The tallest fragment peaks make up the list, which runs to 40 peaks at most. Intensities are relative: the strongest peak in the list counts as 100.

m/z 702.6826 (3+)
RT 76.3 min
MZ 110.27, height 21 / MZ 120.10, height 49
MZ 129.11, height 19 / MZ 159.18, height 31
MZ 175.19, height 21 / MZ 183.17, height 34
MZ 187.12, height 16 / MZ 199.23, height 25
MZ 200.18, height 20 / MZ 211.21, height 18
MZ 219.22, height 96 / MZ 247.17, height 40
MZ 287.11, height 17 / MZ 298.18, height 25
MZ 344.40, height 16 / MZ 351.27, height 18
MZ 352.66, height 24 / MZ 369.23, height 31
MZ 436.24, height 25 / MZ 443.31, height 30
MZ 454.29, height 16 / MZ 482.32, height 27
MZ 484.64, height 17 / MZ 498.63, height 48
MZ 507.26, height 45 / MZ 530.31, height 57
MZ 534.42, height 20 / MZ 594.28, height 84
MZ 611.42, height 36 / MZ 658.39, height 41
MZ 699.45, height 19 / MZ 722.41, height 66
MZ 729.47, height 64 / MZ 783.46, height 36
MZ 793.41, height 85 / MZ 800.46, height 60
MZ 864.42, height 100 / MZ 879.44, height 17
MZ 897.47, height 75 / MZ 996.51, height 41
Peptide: FVPLSALEGDNVAAQSANM(ox)R 99%
Elemental formula: C89H144N26O31S
Precursor error: +2.3 ppm
Share of listed intensity explained: 46%
Cleavages seen: 9 of 19
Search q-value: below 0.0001
Stretches of unproven order: F1-V2, P3-N11, N18-M19
Ions assigned:
175.19: y1
436.24: y3
507.26: y4
594.28: y5
722.41: y6
793.41: y7
864.42: y8
482.32: y9++
247.17: b2
800.46: b16++
219.22: a2
120.10: imm. F

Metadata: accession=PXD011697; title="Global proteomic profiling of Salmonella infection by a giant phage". Biological source: Salmonella phage SPN3US. The study asks whether mass spectrometry can characterise the proteome of the giant Salmonella phage SPN3US during liquid infection of Salmonella Typhimurium. Cultures were infected with phage or mock-infected with buffer and sampled at several time points after infection. Whole-cell proteins were separated by SDS-PAGE and each lane was cut into slices for LC-MS/MS. Sample details: material: cells; medium: M9CA medium with glucose. The digestion used trypsin. These spectra were measured on Orbitrap Fusion Lumos. Fragment tolerance: 0.5 m/z.